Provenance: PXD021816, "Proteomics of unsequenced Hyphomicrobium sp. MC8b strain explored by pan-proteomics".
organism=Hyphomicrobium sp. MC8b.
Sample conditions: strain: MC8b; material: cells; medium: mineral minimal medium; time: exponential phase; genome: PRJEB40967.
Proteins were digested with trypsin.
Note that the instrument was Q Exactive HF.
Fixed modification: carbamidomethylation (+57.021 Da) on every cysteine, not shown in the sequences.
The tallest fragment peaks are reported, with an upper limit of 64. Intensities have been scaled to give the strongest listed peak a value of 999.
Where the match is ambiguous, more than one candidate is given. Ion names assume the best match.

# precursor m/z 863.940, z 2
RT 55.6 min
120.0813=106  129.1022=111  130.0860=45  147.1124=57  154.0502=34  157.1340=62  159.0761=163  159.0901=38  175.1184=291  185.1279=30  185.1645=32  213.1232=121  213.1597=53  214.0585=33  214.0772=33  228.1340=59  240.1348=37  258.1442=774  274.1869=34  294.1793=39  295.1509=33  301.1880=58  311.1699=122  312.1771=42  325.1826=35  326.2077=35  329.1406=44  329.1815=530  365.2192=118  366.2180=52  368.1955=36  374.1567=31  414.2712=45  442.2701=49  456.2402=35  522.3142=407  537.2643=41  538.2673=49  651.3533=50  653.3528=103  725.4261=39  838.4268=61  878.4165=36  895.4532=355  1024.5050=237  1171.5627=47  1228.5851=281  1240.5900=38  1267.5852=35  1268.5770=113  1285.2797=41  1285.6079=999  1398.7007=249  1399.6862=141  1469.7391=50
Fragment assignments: 175.1184 (y1), 312.1771 (y2), 522.3142 (y4), 653.3528 (y5), 838.4268 (y7), 895.4532 (y8), 1024.5050 (y9), 1171.5627 (y10), 1228.5851 (y11), 1285.6079 (y12), 1398.7007 (y13), 1469.7391 (y14), 159.0761 (b2), 258.1442 (b3), 329.1815 (b4), 442.2701 (b5), 295.1509 (y2-NH3), 1268.5770 (y12-NH3), 240.1348 (b3-H2O), 311.1699 (b4-H2O), 301.1880 (a4), 414.2712 (a5), 157.1340 (internal-AI-CO), 185.1279 (internal-AI), 228.1340 (internal-GVA), 120.0813 (Imm-F)
Best candidate: TGVAIGGFEGGQMPLHR
Probability: 99%
Modified residues: none
Calculated monoisotopic mass: 1725.8621 Da
Explained intensity: 78%
Backbone bonds with an ion: 13 of 16
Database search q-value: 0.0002
Measured neutral mass: 1725.865 Da
Stretches of unproven order: T1-G2, G11-Q12, P14-L15